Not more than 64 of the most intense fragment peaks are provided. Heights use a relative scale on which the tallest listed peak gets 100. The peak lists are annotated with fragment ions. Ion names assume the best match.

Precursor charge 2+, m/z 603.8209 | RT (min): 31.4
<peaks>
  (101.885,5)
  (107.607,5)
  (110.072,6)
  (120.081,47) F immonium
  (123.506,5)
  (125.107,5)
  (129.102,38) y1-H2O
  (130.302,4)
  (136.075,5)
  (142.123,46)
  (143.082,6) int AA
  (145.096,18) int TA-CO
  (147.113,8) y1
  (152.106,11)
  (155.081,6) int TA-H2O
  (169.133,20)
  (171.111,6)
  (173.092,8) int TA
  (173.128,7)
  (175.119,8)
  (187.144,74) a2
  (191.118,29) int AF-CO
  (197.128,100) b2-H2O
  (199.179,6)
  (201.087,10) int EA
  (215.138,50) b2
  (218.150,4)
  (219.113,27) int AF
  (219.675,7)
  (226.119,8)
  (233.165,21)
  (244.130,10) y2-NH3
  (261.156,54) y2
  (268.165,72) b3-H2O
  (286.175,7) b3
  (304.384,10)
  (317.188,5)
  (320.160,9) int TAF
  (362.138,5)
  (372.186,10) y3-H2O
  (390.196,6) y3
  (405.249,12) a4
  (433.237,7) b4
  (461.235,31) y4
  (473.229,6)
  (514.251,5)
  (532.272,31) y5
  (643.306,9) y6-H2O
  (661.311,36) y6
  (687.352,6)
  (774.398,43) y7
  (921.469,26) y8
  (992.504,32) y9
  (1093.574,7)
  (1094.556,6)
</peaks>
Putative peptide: LTAFIEAAENK [0.99]
PTMs: none | Chemical formula: C54H87N13O18 | Calculated monoisotopic mass: 1205.6292 Da | Mass error: -1.6 ppm | Matched intensity: 78% | Bond coverage: 9 of 10 | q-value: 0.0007 | Protein: Uncharacterized protein (PCOR1329_LOCUS37099, A0ABN9TAG7) | Location: 95-105 | Order not shown by the fragments: L1-T2

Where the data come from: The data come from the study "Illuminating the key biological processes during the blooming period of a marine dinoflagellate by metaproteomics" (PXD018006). Sample species: Prorocentrum donghaiense. Sample details: material: cells (field phytoplankton); setting: coastal sea, dinoflagellate bloom area; extract: tryptic peptides, high-pH reversed-phase fraction. Proteolysis was carried out with trypsin. The fragmentation method was HCD, and the measurements were made on Q Exactive HF.